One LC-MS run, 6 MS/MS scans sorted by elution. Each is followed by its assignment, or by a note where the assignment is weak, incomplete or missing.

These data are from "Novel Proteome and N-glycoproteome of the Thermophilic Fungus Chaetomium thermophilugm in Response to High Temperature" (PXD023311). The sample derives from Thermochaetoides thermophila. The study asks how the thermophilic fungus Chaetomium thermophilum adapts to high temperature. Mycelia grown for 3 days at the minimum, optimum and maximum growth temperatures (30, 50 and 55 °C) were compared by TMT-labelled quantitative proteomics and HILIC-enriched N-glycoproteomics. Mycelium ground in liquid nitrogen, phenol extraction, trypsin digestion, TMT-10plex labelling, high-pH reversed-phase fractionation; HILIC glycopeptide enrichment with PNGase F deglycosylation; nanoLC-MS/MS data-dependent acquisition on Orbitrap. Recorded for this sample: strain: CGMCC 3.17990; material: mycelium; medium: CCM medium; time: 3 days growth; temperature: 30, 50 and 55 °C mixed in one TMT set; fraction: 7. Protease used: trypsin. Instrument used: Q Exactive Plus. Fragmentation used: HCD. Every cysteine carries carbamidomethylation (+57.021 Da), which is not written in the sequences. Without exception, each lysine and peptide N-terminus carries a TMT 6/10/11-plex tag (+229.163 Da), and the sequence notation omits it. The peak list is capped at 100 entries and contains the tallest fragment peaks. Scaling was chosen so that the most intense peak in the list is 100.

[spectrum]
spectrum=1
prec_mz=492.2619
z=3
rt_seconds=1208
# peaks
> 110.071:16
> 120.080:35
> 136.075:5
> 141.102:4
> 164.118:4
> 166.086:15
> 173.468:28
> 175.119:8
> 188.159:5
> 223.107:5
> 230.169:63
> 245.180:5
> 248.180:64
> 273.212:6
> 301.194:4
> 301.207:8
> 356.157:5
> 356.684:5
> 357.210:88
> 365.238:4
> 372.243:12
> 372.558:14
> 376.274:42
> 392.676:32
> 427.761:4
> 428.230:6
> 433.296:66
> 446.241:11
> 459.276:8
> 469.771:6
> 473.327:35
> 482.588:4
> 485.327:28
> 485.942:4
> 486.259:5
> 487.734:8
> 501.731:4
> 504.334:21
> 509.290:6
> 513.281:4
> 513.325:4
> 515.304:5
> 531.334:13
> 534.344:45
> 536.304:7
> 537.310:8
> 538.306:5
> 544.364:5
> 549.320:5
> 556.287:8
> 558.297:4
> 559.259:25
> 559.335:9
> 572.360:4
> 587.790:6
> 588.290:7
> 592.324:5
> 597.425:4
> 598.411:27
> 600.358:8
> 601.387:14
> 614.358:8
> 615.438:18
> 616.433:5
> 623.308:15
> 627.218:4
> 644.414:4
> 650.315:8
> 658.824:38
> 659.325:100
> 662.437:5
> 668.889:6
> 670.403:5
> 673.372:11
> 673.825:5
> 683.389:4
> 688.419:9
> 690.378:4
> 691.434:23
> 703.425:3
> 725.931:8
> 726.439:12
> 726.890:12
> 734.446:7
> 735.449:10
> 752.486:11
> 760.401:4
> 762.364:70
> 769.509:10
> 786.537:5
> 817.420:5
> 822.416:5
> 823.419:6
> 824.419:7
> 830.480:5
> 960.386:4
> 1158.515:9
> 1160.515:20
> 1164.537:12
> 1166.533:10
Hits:
* AASMGDFAPK with a sodium ion in place of a proton (+21.982 Da) (unlocalised) (confidence 0.40)
Explained peaks: whole tag (230.169), y_1 (376.274), y_2 (473.327), immonium F (120.080), y_4 (691.434), b_2 (372.243), b_3 (459.276), b_1 (301.207), y_9(2+) 13C (588.290), y_9(2+) (587.790), a_1 (273.212), y_3 (544.364), precursor-H2O(3+) (486.259)

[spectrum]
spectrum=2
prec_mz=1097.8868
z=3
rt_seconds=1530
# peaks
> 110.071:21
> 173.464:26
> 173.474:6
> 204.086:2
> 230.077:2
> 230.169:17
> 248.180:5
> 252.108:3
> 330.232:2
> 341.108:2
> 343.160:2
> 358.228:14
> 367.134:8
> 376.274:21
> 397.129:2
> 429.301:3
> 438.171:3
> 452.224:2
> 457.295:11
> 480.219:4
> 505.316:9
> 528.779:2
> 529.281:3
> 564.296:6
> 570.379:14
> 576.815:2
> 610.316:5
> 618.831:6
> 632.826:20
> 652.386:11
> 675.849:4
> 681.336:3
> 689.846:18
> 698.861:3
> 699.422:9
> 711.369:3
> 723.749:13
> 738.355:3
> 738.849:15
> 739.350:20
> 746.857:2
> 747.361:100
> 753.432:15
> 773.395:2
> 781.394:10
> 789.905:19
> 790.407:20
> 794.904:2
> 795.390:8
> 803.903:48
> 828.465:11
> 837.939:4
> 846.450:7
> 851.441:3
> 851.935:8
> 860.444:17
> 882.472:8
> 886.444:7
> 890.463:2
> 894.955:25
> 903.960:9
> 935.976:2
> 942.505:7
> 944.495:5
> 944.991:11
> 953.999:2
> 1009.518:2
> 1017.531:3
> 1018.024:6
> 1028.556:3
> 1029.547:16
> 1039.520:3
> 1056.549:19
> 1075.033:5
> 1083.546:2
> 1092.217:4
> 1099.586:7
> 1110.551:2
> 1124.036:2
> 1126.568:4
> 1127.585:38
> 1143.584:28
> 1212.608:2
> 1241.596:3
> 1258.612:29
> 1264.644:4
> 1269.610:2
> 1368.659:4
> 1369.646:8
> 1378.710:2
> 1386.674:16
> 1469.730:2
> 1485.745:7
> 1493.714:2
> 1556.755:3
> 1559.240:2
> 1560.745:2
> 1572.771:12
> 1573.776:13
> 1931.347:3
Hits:
* QVIEENNAHNDLISVQN[+0.9840]NFETFEK (confidence 0.98)
Order not shown by the fragments: none
Explained peaks: b_11(2+) (747.361), b_12(2+) (803.903), b_8 (1127.585), y_8 (1258.612), y_7 (1143.584), b_14-H2O(2+) (894.955), immonium H (110.071), y_1 (376.274), b_11-NH3(2+) 13C (739.350), b_9(2+) (632.826), b_7 (1056.549), b_10(2+) (689.846), whole tag (230.169), b_13(2+) (860.444), y_6 (1029.547), y_9 (1386.674), y_4 (753.432), b_11-NH3(2+) (738.849), b_1 (358.228), b_3 (570.379), y_11 13C (1573.776), y_11 (1572.771), b_5 (828.465), b_2 (457.295), y_3 (652.386), b_14(2+) (903.960), y_2 (505.316), b_4 (699.422), b_12-NH3(2+) (795.390), y_5 (882.472), internal HND (367.134), y_9-NH3 (1369.646), b_13-NH3(2+) (851.935), a_8 (1099.586), y_10 (1485.745), b_6 (942.505), b_16(2+) 13C (1018.024), b_15-H2O(2+) (944.495), b_17(2+) (1075.033), b_9 (1264.644), y_9-H2O (1368.659), internal HNDL (480.219), y_7-NH3 (1126.568), precursor-NH3(3+) (1092.217), b_11-H2O(2+) (738.355), a_7 (1028.556), internal HN (252.108), b_10-NH3(2+) (681.336), b_16(2+) (1017.531), b_13-H2O(2+) (851.441), y_8-NH3 (1241.596), b_7-NH3 (1039.520), internal AHND (438.171), a_2 (429.301), a_1 (330.232), internal NDL (343.160), b_8-NH3 (1110.551), b_12-H2O(2+) (794.904), internal ND (230.077), b_11 (1493.714)

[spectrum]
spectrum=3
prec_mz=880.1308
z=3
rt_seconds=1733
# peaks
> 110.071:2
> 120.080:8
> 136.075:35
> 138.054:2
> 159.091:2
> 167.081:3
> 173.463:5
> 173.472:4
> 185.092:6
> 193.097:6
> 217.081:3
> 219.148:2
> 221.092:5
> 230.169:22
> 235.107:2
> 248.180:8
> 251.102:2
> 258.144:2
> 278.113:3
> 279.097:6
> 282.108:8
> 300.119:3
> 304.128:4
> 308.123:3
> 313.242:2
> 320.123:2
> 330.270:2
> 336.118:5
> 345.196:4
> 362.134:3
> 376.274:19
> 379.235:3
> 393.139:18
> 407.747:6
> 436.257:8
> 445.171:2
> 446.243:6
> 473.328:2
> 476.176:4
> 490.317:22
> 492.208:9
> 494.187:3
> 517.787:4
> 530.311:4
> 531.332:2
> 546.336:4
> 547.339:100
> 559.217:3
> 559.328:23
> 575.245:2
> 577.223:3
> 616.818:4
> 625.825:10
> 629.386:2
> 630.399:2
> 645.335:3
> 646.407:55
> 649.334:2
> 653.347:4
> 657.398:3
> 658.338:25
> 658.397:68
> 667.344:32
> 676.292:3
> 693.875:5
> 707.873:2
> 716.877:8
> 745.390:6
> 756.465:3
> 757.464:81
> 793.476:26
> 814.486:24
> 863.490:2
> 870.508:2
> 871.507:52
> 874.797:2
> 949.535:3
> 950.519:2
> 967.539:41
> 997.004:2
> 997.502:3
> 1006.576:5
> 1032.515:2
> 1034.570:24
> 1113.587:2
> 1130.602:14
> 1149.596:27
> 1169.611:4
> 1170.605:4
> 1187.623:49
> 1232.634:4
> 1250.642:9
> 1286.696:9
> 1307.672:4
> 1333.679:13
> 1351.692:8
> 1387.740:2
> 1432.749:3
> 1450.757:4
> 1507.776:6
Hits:
* DTIVVGGYDTTVGYSSFVGNK isolated at M+1 (confidence 0.99)
Order not shown by the fragments: none
Explained peaks: y_3 (547.339), b_5 (757.464), b_4 (658.397), y_4 (646.407), b_7 (871.507), y_9 (1187.623), y_7 (967.539), immonium Y (136.075), b_9 (1149.596), y_5 (793.476), b_8 (1034.570), b_6 (814.486), b_3 (559.328), whole tag (230.169), y_2 (490.317), y_1 (376.274), internal GGYD (393.139), y_8 (1130.602), b_11-H2O (1333.679), b_10 (1250.642), y_10 (1286.696), b_11 (1351.692), immonium F (120.080), b_13 (1507.776), internal YD (279.097), internal GY-CO (193.097), b_2 (446.243), internal GY (221.092), internal GYD (336.118), a_8 (1006.576), y_9-NH3 (1170.605), b_12 (1450.757), y_9-H2O (1169.611), b_10-H2O (1232.634), b_1 (345.196), y_3-NH3 (530.311), internal GGY (278.113), b_12-H2O (1432.749), internal GYS (308.123), y_7-H2O (949.535), internal DT (217.081), a_4 (630.399), y_7-NH3 (950.519), a_3 (531.332), y_11 (1387.740), internal TVG (258.144), internal SF (235.107), internal YS (251.102), y_4-NH3 (629.386)

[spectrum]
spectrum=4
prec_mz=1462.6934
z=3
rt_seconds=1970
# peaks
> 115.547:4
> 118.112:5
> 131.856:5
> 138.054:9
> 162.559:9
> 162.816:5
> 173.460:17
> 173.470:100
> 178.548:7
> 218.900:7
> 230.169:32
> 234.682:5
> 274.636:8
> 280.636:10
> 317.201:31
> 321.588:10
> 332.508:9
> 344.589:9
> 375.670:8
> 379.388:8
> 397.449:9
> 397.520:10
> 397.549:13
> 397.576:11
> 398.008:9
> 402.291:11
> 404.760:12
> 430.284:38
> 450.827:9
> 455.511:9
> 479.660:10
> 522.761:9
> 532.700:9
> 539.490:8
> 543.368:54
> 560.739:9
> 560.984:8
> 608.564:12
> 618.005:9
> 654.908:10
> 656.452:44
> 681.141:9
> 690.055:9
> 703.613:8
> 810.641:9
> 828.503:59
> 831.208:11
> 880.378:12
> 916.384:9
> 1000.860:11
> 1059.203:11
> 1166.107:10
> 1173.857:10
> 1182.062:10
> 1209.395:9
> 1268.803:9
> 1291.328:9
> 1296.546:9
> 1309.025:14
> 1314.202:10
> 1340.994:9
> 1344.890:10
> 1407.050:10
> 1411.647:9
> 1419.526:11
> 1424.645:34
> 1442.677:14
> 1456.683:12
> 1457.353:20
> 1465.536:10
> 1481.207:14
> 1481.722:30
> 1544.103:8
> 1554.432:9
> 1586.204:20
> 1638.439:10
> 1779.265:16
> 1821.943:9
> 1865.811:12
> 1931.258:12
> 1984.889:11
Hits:
* SILIGN[+0.9840]GLTDGLTQYAYYRPMACGDGGYPAVLSESECR isolated at M+1 (confidence 0.60)
Explained peaks: b_6 (828.503), b_3 (543.368), b_4 (656.452), b_2 (430.284), y_13 (1424.645), whole tag (230.169), b_1 (317.201), y_28(2+) (1586.204), y_32(2+) (1779.265), b_25(2+) (1481.207), y_7 (880.378), precursor-NH3(3+) (1456.683), a_2 (402.291), y_23-NH3(2+) (1296.546)

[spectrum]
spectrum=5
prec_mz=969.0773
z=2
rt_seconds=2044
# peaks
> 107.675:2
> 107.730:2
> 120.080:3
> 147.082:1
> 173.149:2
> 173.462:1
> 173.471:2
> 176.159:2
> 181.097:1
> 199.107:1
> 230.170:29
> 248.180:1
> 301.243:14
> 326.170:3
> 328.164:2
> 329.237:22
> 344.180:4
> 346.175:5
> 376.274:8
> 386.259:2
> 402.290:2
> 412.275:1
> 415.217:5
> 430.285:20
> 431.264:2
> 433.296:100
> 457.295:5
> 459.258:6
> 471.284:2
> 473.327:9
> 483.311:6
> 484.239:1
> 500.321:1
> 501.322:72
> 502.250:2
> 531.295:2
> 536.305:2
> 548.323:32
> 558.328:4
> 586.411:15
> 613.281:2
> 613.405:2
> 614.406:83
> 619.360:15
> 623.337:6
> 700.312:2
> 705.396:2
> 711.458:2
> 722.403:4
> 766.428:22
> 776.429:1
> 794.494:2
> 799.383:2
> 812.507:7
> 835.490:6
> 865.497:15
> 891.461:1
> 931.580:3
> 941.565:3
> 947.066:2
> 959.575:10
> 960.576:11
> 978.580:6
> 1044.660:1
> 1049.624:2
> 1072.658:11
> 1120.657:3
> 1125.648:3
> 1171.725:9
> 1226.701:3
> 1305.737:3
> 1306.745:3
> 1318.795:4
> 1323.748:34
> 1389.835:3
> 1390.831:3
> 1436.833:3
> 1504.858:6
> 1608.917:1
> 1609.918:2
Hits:
* VTALPTFIVFAN[+0.9840]GK (confidence 0.99)
Order not shown by the fragments: none
Explained peaks: y_2 (433.296), b_4 (614.406), b_3 (501.322), y_10 (1323.748), y_3 (548.323), whole tag (230.170), b_1 (329.237), y_5 (766.428), b_2 (430.285), y_6 (865.497), a_4 (586.411), y_4 (619.360), a_1 (301.243), b_7 13C (960.576), b_8 (1072.658), b_7 (959.575), a_3 (473.327), b_9 (1171.725), y_1 (376.274), b_6 (812.507), internal LPTF (459.258), y_7 (978.580), b_12 (1504.858), b_3-H2O (483.311), internal PTF (346.175), b_10 (1318.795), internal PTFIV (558.328), y_10-H2O 13C (1306.745), y_8 (1125.648), a_7 (931.580), b_7-H2O (941.565), y_11 (1436.833), immonium F (120.080), b_11 13C (1390.831), y_10-H2O (1305.737), b_11 (1389.835), y_9 (1226.701), internal PTF-H2O (328.164), internal PTFIVF (705.396), y_13 13C (1609.918), b_6-H2O (794.494), internal IVFA (431.264), b_5 (711.458), y_3-NH3 (531.295), a_2 (402.290), b_2-H2O (412.275), y_13 (1608.917), internal PT-H2O (181.097), internal PT (199.107), a_8 (1044.660)

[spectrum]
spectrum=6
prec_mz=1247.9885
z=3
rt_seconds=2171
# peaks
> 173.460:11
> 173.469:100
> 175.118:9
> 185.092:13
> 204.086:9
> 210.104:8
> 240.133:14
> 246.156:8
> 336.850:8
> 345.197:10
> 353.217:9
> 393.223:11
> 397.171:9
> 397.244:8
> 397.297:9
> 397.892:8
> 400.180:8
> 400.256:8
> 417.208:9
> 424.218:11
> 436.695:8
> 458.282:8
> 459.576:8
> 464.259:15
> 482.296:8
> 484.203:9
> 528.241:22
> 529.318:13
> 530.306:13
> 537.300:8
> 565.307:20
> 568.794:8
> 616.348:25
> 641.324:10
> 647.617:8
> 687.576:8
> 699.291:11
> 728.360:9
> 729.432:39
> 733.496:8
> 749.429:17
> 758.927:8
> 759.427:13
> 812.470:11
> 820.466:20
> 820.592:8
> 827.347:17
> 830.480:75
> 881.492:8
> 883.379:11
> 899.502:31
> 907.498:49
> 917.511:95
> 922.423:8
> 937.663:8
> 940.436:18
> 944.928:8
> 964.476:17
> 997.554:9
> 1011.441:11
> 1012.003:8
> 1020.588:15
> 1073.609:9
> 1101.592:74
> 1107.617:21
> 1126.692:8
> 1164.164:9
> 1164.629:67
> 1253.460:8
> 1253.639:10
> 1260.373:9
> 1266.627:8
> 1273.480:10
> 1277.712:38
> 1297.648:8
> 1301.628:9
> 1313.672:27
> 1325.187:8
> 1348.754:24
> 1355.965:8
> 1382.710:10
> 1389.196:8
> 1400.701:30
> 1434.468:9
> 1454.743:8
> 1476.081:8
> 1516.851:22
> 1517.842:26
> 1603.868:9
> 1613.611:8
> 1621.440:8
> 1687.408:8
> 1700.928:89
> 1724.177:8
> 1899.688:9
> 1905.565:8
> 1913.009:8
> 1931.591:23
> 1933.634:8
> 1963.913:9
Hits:
* DLASLTSPSPDSPSSQQLPSPAALGSLSAALTAFAR isolated at M+1 (confidence 0.99)
Order not shown by the fragments: P8-S9, P10-D11, P13-L18, P21-A22, A30-L31
Explained peaks: b_7 (917.511), y_18 (1700.928), b_6 (830.480), b_9 (1101.592), y_12 (1164.629), y_9 (907.498), b_5 (729.432), y_13 (1277.712), b_7-H2O (899.502), b_12 (1400.701), b_11 (1313.672), y_16 13C (1517.842), b_4 (616.348), y_14 (1348.754), y_16 (1516.851), internal PSSQQ (528.241), y_11 (1107.617), y_8 (820.466), y_5 (565.307), y_7 (749.429), y_10 (1020.588), y_4 (464.259), internal PAA (240.133), y_16(2+) 13C (759.427), internal SP (185.092), b_3 (529.318), internal PSPAA (424.218), b_6-H2O (812.470), y_3 (393.223), internal PSSQQL (641.324), b_1 (345.197), b_12-H2O (1382.710), internal PAAL (353.217), y_17 (1603.868), internal PSPDS (484.203), internal PSPD (397.171), y_1 (175.118), internal PSPAAL (537.300), internal PSSQ (400.180), y_16(2+) (758.927), b_2 (458.282), y_2 (246.156)